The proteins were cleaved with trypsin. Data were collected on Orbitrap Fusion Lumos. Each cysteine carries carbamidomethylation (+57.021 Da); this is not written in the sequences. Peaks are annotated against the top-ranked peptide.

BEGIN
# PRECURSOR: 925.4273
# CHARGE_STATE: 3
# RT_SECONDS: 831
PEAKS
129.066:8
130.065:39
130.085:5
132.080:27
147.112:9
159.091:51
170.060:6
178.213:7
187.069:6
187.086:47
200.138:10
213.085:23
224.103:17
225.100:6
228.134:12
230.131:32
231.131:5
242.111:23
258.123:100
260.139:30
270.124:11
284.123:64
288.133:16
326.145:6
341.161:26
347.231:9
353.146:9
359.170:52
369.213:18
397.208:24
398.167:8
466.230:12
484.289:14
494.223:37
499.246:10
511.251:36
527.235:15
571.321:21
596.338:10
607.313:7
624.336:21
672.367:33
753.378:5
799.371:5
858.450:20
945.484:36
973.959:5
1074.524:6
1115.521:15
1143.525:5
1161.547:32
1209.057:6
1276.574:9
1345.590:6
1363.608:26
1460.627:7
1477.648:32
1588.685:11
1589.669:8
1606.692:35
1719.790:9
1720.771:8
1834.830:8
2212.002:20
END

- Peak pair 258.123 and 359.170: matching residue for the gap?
  The separation is 101.047, consistent with threonine (T) at residue mass 101.048.

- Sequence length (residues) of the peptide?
  Peptide length = 24 residues.

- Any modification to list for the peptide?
  Nope.

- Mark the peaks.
  147.112: y1 +K, 347.231: y3 +TV, 484.289: y4 +H, 571.321: y5 +S, 672.367: y6 +T, 858.450: y7 +W, 945.484: y8 +S, 1074.524: y9 +E, 1161.547: y10 +S, 1276.574: y11 +D, 1363.608: y12 +S, 1477.648: y13 +N, 1606.692: y14 +E, 1719.790: y15 +I, 973.959: y17++ +LN, 1115.521: y20++ +PDA, 258.123: b2 +AW, 359.170: b3 +T, 130.085: y1-NH3, 1143.525: y10-H2O, 1345.590: y12-H2O, 1460.627: y13-NH3, 1588.685: y14-H2O, 1589.669: y14-NH3, 2212.002: y20-H2O, 341.161: b3-H2O, 527.235: b4-H2O, 230.131: a2, 200.138: int LN-CO, 213.085: int PD, 225.100: int SH, 228.134: int LN, 260.139: int WT-CO, 270.124: int WT-H2O, 284.123: int PDA, 288.133: int WT, 326.145: int TSH, 397.208: int PDAL, 511.251: int PDALN, 624.336: int PDALNI, 159.091: imm. W, 231.131: a2 iso1

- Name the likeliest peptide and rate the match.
  AWTWPDALNIENSDSESWTSHTVK
Certainty: confident

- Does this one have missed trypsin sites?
  None present.

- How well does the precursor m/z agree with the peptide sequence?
  The mass error is -0.7 ppm, as the calculated m/z is 925.4279.